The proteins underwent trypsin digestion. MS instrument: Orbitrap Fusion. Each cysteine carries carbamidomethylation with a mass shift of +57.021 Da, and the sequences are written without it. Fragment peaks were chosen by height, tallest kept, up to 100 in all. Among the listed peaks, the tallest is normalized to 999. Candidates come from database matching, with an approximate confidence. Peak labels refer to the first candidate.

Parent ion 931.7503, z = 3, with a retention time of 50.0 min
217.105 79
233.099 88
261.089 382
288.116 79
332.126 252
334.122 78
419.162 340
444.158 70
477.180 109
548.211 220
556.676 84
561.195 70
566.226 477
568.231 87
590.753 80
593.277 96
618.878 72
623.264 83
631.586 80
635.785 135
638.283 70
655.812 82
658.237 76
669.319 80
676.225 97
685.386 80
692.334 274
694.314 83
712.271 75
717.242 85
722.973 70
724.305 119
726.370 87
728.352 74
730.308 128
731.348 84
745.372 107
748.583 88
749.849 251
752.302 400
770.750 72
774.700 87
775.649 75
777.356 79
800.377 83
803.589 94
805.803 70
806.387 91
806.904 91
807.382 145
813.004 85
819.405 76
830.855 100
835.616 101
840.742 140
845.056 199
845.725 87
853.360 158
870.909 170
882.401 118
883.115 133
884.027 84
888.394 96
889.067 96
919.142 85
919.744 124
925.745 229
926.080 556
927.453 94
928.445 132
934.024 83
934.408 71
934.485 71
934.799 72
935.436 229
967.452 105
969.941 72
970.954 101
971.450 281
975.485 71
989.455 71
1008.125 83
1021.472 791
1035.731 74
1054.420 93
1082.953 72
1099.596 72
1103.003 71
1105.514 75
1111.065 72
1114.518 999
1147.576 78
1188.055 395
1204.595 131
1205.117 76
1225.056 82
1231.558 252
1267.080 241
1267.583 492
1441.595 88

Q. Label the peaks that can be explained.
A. y18^2 at 1114.52; y17^2 at 1021.47; precursor-NH3^3 at 926.08; y21^2 13C at 1267.58; b5 at 566.23; b6 at 752.30; y19^2 at 1188.06; b2 at 261.09; b4 at 419.16; y11^2 at 692.33; b3 at 332.13; y20^2 at 1231.56; y12^2 at 749.85; y21^2 at 1267.08; precursor-H2O^3 at 925.75; y15^2 at 935.44; b5-H2O at 548.21; y21^3 at 845.06; y14^2 at 870.91; b7 at 853.36; y10^2 at 635.79; a6 at 724.31; y16^2 at 970.95; b14^2 at 830.86; y13^2 at 806.39; a2 at 233.10; int EAS at 288.12; y6 at 777.36; y18-H2O^2 at 1105.51

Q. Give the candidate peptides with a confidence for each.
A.
1. MEASFWTAEEIDLHQDLTDWNNK (confidence 0.99)